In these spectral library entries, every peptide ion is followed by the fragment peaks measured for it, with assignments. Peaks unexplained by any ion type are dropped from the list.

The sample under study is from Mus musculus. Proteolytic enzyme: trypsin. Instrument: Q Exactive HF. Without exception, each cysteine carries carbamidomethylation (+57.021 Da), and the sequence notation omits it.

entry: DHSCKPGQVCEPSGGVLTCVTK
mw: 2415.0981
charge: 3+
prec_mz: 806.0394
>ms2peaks
225.098,"7.6" a2+
248.159,"11.3" y2+
253.093,"61.4" b2+
283.139,"11.5" int. PGQ
340.125,"10.2" b3+
447.188,"9.6" b8-NH3++
505.234,"6.8" b9++
507.253,"11.0" y4+
559.800,"31.8" y11++
585.242,"16.3" b10++
608.305,"16.2" y5+
610.236,"6.7" b5-H2O+
640.752,"8.8" b11-H2O++
649.760,"20.4" b11++
721.384,"17.0" y6+
767.688,"6.8" y21+++
800.364,"12.7" precursor-NH3+++
848.353,"6.8" b16++
894.936,"10.4" y17++
934.484,"20.0" y9+
1009.448,"11.2" b9+
1021.524,"21.2" y10+
1082.507,"26.2" y20++
1100.578,"8.0" y11-H2O+
1118.589,"100.0" y11+
1247.615,"15.1" y12+
1298.517,"13.6" b11+
1407.640,"18.6" y13+
Certainty: firm, 99%